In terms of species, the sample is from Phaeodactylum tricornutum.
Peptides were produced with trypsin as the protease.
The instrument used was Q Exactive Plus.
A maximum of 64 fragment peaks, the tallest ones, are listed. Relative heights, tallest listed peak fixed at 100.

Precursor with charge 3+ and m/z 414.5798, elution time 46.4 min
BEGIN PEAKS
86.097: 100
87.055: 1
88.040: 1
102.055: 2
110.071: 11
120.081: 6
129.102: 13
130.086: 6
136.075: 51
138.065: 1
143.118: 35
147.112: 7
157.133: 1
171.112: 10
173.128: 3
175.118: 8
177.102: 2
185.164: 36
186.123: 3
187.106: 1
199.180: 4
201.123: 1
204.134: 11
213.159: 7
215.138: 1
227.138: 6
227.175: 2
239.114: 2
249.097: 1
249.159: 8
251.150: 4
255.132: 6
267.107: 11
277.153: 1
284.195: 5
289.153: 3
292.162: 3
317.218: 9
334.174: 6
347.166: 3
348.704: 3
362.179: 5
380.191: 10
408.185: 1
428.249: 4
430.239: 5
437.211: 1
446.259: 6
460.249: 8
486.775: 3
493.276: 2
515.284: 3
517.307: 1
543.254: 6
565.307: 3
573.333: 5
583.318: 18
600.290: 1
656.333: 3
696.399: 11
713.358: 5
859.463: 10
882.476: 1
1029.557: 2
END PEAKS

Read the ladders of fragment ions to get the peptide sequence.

Since the precursor at m/z 414.5798 has charge 3+, its neutral mass is 1240.718 Da.

y series, reading in from the C-terminus, initial value water plus a proton (19.018):
y1 147.112: +128.094 = K
y2 204.134: +57.022 = G
y3 317.218: +113.084 = L/I
y4 446.259: +129.041 = E
y5 583.318: +137.059 = H
y6 696.399: +113.081 = L/I
y7 859.463: +163.064 = Y
Step from the final y ion to the whole peptide (MH+): 382.26 = an unassigned stretch

The steps fix [382.26 Da]YLHELGK, where a mass stands for residues that they leave open. Mass does not tell L from I, so L stands for either.

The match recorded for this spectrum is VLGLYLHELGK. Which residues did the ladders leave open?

- VLGL: calculated 382.258, observed 382.26
The whole peptide comes to 1240.718 Da, against 1240.718 measured.

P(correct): 99%
Interpreted peaks:
  147.112 y1
  204.134 y2
  317.218 y3
  446.259 y4
  583.318 y5
  292.162 y5²⁺
  696.399 y6
  348.704 y6²⁺
  859.463 y7
  430.239 y7²⁺
  486.775 y8²⁺
  515.284 y9²⁺
  213.159 b2
  129.102 y1-H2O
  130.086 y1-NH3
  186.123 y2-H2O
  187.106 y2-NH3
  428.249 y4-H2O
  565.307 y5-H2O
  185.164 a2
  143.118 LG-CO internal
  171.112 LG internal
  239.114 HE-CO internal
  249.097 HE-H2O internal
  249.159 LY-CO internal
  251.150 LH internal
  267.107 HE internal
  277.153 LY internal
  284.195 LGL internal
  334.174 GLY internal
  362.179 LHE-H2O internal
  380.191 LHE internal
  437.211 HELG internal
  493.276 LHEL internal
  543.254 YLHE internal
  86.097 immonium L/I
  102.055 immonium E
  110.071 immonium H
  136.075 immonium Y